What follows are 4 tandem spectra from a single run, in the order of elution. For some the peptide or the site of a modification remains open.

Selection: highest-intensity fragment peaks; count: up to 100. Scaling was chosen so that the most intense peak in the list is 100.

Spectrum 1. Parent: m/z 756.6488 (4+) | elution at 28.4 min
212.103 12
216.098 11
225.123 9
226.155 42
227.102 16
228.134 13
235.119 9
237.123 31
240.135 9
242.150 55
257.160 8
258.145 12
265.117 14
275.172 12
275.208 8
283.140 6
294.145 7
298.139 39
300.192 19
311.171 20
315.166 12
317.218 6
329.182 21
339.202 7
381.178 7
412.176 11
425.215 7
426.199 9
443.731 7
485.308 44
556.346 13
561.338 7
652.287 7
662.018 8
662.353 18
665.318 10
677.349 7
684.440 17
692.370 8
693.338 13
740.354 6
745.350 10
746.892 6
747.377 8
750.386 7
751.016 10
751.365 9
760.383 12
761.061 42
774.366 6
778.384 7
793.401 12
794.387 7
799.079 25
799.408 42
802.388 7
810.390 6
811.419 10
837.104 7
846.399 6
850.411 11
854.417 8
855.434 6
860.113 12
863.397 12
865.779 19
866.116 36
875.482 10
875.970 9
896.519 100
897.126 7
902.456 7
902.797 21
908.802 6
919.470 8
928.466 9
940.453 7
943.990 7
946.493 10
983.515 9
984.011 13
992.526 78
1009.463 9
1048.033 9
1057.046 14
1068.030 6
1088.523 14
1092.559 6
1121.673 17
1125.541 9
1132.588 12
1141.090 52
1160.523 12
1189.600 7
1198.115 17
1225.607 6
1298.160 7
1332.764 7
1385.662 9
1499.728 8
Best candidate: SVLQSINPAEPHKEC[+57.0215]PNPKPDKAPLQK via the M+1 peak (possible); else SVLQ[+0.9840]SINPAEPHKEC[+57.0215]PNPKPDKAPLQK (unlikely)
Fragment assignments (first sequence): 275.172 is y2, 485.308 is y4, 556.346 is y5, 684.440 is y6, 896.519 is y8, 1121.673 is y10, 561.338 is y10²⁺, 1332.764 is y12, 746.892 is y13²⁺, 811.419 is y14²⁺, 875.482 is y15²⁺, 943.990 is y16²⁺, 992.526 is y17²⁺, 662.018 is y17³⁺, 1057.046 is y18²⁺, 1092.559 is y19²⁺, 1141.090 is y20²⁺, 761.061 is y20³⁺, 1198.115 is y21²⁺, 799.079 is y21³⁺, 1298.160 is y23²⁺, 865.779 is y23³⁺, 300.192 is b3, 257.160 is y2-H2O, 258.145 is y2-NH3, 983.515 is y17-H2O²⁺, 984.011 is y17-NH3²⁺, 1048.033 is y18-H2O²⁺, 1132.588 is y20-NH3²⁺, 1189.600 is y21-NH3²⁺, 692.370 is b13-H2O²⁺, 1225.607 is b22-NH3²⁺, 212.103 is int. NP, 216.098 is int. QS, 226.155 is int. PK, 227.102 is int. EP, 228.134 is int. IN, 235.119 is int. PH, 242.150 is int. LQ, 283.140 is int. NPA, 298.139 is int. PAE, 311.171 is int. LQS-H2O, 315.166 is int. SIN, 329.182 is int. LQS, 339.202 is int. PLQ, 652.287 is int. PHKEC[+57.0215], 662.353 is y17³⁺ 13C, 799.408 is y21³⁺ 13C, 866.116 is y23³⁺ 13C

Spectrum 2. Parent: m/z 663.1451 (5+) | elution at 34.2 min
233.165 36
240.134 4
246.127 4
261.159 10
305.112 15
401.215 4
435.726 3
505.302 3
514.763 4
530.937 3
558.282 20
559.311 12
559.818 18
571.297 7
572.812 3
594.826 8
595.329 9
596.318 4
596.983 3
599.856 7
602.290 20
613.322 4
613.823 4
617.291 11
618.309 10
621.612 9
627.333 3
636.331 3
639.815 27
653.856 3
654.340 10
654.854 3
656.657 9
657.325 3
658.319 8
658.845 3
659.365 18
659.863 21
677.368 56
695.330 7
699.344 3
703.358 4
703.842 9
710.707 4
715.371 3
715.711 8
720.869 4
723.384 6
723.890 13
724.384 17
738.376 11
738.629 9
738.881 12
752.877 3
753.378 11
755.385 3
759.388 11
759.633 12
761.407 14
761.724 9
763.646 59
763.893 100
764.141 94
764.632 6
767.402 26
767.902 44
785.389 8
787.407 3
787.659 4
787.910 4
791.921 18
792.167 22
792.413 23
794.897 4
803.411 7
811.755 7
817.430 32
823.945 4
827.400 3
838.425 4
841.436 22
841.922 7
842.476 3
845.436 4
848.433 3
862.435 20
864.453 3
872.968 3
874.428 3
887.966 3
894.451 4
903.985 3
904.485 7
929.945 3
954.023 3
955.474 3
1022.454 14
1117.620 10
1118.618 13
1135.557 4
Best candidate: FLTAGRTDPAHDVRVAVVQYSGTGQQRPER (probable)
Error: -0.8 ppm | Bond coverage: 14 of 29 | Stretches of unproven order: F1-L2, T3-D8, P9-A10, V13-R14, A16-V17, G22-T23, G24-R27, P28-R30
Fragment assignments: 401.215 is y3, 435.726 is y7²⁺, 514.763 is y9²⁺, 558.282 is y10²⁺, 639.815 is y11²⁺, 703.842 is y12²⁺, 753.378 is y13²⁺, 838.425 is y15²⁺, 887.966 is y16²⁺, 677.368 is y18³⁺, 715.711 is y19³⁺, 761.407 is y20³⁺, 817.430 is y22³⁺, 261.159 is b2, 862.435 is b8, 903.985 is b17²⁺, 695.330 is y12-NH3²⁺, 845.436 is b16-H2O²⁺, 233.165 is a2

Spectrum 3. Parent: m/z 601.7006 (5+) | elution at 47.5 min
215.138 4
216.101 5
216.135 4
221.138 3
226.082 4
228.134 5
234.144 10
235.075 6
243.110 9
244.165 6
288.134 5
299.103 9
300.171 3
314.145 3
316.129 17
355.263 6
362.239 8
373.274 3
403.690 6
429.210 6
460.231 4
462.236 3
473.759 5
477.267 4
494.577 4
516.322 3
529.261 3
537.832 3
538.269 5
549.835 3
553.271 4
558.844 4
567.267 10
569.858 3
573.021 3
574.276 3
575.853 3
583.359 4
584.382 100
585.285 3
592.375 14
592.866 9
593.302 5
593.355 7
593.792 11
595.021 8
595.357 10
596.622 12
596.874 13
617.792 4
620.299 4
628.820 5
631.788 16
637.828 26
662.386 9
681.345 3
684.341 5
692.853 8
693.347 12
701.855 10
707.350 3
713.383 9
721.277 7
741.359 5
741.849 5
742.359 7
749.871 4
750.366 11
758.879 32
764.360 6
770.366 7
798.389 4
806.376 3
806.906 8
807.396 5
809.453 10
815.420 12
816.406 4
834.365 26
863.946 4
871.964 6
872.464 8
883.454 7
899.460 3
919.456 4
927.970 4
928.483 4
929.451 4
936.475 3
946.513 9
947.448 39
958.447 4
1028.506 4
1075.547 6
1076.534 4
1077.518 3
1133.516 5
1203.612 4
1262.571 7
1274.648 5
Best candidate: SM[+15.9949]GGKEDLIWELLNQAQEHFGKDKSK (confident)
Error: -3.1 ppm | Bond coverage: 18 of 25 | Stretches of unproven order: S1-M2, G3-D7, G21-K22, S25-K26
Fragment assignments: 234.144 is y2, 362.239 is y3, 477.267 is y4, 662.386 is y6, 809.453 is y7, 946.513 is y8, 473.759 is y8²⁺, 1075.547 is y9, 1203.612 is y10, 1274.648 is y11, 637.828 is y11²⁺, 701.855 is y12²⁺, 758.879 is y13²⁺, 815.420 is y14²⁺, 871.964 is y15²⁺, 936.475 is y16²⁺, 235.075 is b2, 721.277 is b7, 834.365 is b8, 947.448 is b9, 1133.516 is b10, 567.267 is b10²⁺, 1262.571 is b11, 631.788 is b11²⁺, 216.135 is y2-H2O, 593.302 is y10-H2O²⁺, 593.792 is y10-NH3²⁺, 628.820 is y11-H2O²⁺, 692.853 is y12-H2O²⁺, 693.347 is y12-NH3²⁺, 749.871 is y13-H2O²⁺, 750.366 is y13-NH3²⁺, 806.906 is y14-NH3²⁺, 927.970 is y16-NH3²⁺, 770.366 is b8-CH4SO, 883.454 is b9-CH4SO, 919.456 is a9, 228.134 is int. LN, 243.110 is int. NQ, 288.134 is int. WE-CO, 300.171 is int. IW, 314.145 is int. NQA, 316.129 is int. WE, 429.210 is int. IWE, 872.464 is y15²⁺ 13C

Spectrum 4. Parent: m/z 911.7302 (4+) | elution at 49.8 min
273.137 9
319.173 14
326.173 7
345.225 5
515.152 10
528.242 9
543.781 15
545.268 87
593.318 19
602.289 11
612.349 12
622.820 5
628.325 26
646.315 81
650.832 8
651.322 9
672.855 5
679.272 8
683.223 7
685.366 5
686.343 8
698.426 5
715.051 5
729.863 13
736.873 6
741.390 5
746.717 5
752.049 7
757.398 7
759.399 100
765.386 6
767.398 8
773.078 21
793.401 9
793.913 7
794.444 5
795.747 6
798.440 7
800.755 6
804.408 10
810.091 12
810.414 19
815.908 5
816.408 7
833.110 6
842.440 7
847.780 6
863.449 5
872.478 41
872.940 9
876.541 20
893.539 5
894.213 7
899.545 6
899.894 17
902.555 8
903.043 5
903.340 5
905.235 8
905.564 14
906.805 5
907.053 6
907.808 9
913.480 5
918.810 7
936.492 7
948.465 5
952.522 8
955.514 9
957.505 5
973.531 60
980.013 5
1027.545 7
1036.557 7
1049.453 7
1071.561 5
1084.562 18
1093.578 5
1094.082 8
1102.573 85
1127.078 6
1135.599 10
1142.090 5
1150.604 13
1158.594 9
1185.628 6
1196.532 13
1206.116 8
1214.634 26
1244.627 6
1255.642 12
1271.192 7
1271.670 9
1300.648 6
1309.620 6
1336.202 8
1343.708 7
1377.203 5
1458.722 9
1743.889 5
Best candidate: SAPSLRPKDYEVDATLKSLNNQIETLLTPEGSR via the M+1 peak (probable)
Bond coverage: 21 of 32 | Stretches of unproven order: S1-R6, P7-D9, Y10-E11, P29-E30, G31-R33
Fragment assignments: 319.173 is y3, 545.268 is y5, 273.137 is y5²⁺, 646.315 is y6, 759.399 is y7, 872.478 is y8, 973.531 is y9, 1102.573 is y10, 612.349 is b6, 952.522 is b9, 1244.627 is b11, 622.820 is b11²⁺, 1343.708 is b12, 1458.722 is b13, 729.863 is b13²⁺, 765.386 is b14²⁺, 815.908 is b15²⁺, 1743.889 is b16, 936.492 is b17²⁺, 980.013 is b18²⁺, 1036.557 is b19²⁺, 1093.578 is b20²⁺, 1150.604 is b21²⁺, 767.398 is b21³⁺, 1214.634 is b22²⁺, 810.091 is b22³⁺, 847.780 is b23³⁺, 528.242 is y5-NH3, 741.390 is y7-H2O, 955.514 is y9-H2O, 1084.562 is y10-H2O, 863.449 is b16-H2O²⁺, 1027.545 is b19-H2O²⁺, 1142.090 is b21-NH3²⁺, 1206.116 is b22-NH3²⁺, 1377.203 is b25-H2O²⁺, 816.408 is b15²⁺ 13C, 1094.082 is b20²⁺ 13C

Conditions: The sample was obtained from Homo sapiens. Conditioned medium fractionated with 30 kDa and 3 kDa spin filters; cell lysate short SDS-PAGE and in-gel digestion; nanoUPLC C18 reversed phase coupled to a Q Exactive Plus, positive mode, top-12 HCD, label-free. Sample details: strain: primary adipose-derived stem cells; medium: StemPro E8 serum- and albumin-free medium; time: 24 h preconditioning; method: nanoUPLC C18 reversed phase, Q Exactive Plus, positive mode, label-free. Protein cleavage by trypsin. Note that fragmentation was by HCD.